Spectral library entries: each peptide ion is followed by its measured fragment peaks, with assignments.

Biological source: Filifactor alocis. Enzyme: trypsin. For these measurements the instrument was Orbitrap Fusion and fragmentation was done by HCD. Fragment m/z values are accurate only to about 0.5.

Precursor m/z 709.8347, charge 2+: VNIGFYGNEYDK
143.0:73,
147.0:24 (y1),
171.0:24,
197.2:18,
200.0:17,
214.0:100 (b2),
248.1:20,
261.7:14,
331.2:13,
382.1:19,
400.1:31,
425.2:15 (y3),
477.4:15,
525.0:16,
534.4:19,
543.1:29,
559.1:13,
573.9:26,
586.4:14,
593.3:60,
608.1:13,
611.8:13,
700.9:16 (prec-H2O++),
706.4:29,
725.2:32 (y6),
774.3:13,
810.2:14,
821.2:66,
822.3:29,
888.2:59 (y7),
889.3:20 (y7 isotope),
1035.3:29 (y8),
1088.4:37,
1089.4:21,
1092.3:99 (y9),
1093.4:36 (y9 isotope),
1205.4:36 (y10),
1206.4:19 (y10 isotope),
1248.3:62,
1249.3:45
Chance of being right: 99%

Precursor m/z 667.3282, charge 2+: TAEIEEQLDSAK
145.2:54 (a2),
173.1:65 (b2),
187.0:12,
215.1:22,
272.1:10,
302.2:59 (b3),
305.2:16 (y3),
341.0:15,
355.1:12,
416.5:10,
420.3:14 (y4),
433.2:100,
433.9:25,
494.8:23,
500.1:29,
501.3:30,
532.8:87,
533.5:32,
548.0:80,
559.2:49,
576.7:18,
636.1:13,
642.8:11,
661.2:13 (y6),
771.6:12,
773.3:14 (y7-NH3 or a7),
790.3:41 (y7),
791.3:14 (y7 isotope),
798.2:10,
838.5:21,
901.3:12 (y8-H2O),
919.4:55 (y8),
920.4:37 (y8 isotope),
921.3:13,
1032.4:39 (y9),
1033.4:24 (y9 isotope),
1034.4:11,
1143.4:11,
1161.5:18 (y10),
1162.4:35
Chance of being right: 99%

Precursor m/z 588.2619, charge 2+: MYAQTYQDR
147.0:23,
175.0:22 (y1),
222.2:18,
267.0:100 (a2),
272.1:65 (y2-H2O),
276.2:20,
294.3:11,
295.1:15 (b2),
352.2:10,
355.2:11,
366.2:14 (b3),
387.5:10,
396.9:10,
402.7:12,
418.2:10 (y3),
430.4:11,
432.2:19,
442.3:11,
462.9:13,
469.7:11,
504.5:12,
517.6:12,
526.7:16,
541.9:17,
549.9:13,
550.6:45,
556.7:14,
565.6:35,
570.6:17,
579.3:13 (prec-H2O++),
581.3:17 (y4),
682.3:38 (y5),
683.3:15 (y5 isotope),
807.2:11,
810.3:34 (y6),
811.3:14 (y6 isotope),
837.1:15,
881.3:76 (y7),
882.3:32 (y7 isotope),
1044.4:24 (y8)
Chance of being right: 99%